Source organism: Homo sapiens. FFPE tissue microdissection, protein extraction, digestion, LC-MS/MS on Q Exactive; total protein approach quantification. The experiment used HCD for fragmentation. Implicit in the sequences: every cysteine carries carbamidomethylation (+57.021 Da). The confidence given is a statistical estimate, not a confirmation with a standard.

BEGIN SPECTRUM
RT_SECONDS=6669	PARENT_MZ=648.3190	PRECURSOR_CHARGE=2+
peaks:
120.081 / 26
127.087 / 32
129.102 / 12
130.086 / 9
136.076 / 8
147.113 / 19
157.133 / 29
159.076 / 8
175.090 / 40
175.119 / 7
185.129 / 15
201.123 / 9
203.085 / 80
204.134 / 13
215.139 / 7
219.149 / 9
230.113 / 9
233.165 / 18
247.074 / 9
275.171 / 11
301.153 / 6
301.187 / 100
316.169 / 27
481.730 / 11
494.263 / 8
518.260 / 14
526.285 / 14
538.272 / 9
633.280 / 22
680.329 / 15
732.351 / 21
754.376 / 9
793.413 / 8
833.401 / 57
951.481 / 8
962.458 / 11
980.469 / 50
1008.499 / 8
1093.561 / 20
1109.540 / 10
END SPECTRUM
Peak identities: 147.113 -> y1 +K, 204.134 -> y2 +G, 275.171 -> y3 +A, 518.260 -> y5 +NE, 633.280 -> y6 +D, 732.351 -> y7 +V, 833.401 -> y8 +T, 980.469 -> y9 +F, 1093.561 -> y10 +L, 203.085 -> b2 +AM, 316.169 -> b3 +L, 129.102 -> y1-H2O, 130.086 -> y1-NH3, 962.458 -> y9-H2O, 481.730 -> y9-H2O 2+, 538.272 -> y10-H2O 2+, 175.090 -> a2, 201.123 -> int TV, 120.081 -> imm(F)
Peptide call: AMLFTVDNEAGK
Confidence in the match: high
PTMs: none | Monoisotopic mass: 1294.6227 Da | Precursor mass error: +0.5 ppm | Intensity explained: 58% | Bond coverage: 9 of 11 | Taxon: Homo sapiens | Precursor neutral mass: 1294.623 Da | Order not shown by the fragments: A1-M2, N8-E9